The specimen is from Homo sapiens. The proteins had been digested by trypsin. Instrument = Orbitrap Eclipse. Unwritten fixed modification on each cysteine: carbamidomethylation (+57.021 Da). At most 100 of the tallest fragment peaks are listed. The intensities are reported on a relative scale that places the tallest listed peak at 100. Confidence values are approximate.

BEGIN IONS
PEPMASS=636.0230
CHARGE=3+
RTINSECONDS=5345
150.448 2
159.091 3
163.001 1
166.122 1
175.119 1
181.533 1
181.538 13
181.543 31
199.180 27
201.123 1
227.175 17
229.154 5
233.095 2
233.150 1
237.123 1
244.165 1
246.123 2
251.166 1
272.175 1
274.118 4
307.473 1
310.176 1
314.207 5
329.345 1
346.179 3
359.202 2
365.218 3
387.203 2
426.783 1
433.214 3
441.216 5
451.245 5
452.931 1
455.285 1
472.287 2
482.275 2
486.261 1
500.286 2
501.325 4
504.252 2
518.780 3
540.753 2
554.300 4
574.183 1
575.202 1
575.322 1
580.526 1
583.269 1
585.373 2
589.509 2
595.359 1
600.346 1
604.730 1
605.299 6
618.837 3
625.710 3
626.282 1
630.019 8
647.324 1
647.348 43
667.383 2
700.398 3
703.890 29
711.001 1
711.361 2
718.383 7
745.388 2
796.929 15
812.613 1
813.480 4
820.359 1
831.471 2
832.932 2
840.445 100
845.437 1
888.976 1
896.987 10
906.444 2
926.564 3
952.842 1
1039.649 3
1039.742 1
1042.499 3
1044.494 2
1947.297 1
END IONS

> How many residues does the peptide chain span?
Residue count: 17.

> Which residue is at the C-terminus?
Arginine, symbol R.

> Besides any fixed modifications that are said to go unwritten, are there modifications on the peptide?
No, none.

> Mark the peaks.
175.119 -> y1+ +R, 501.325 -> y4+ +GLR, 251.166 -> y4++, 518.780 -> y9++, 575.322 -> y10++ +I, 618.837 -> y11++ +S, 647.348 -> y12++ +G, 703.890 -> y13++ +L, 796.929 -> y14++ +W, 840.445 -> y15++ +S, 896.987 -> y16++ +L, 227.175 -> b2+ +LL, 314.207 -> b3+ +S, 500.286 -> b4+ +W, 906.444 -> y8-NH3+, 482.275 -> b4-H2O+, 595.359 -> b5-H2O+, 199.180 -> a2+, 630.019 -> precursor-H2O+++, 201.123 -> internal-LS, 246.123 -> internal-SW-CO, 274.118 -> internal-SW, 387.203 -> internal-LSW, 159.091 -> W immonium

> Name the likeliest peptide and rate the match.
{"LLSWLGSIIGYSDGLRR": "99%"}

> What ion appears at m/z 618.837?
The ion observed at m/z 618.837 is y11++. It represents the last 11 residues (SIIGYSDGLRR), charge 2+.

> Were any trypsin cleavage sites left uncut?
1 (after R16).

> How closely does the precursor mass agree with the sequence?
Calc. m/z 636.0230, error 0.0 ppm.

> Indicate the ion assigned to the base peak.
That peak, m/z 840.445, is y15++: the last 15 residues (SWLGSIIGYSDGLRR), charge 2+.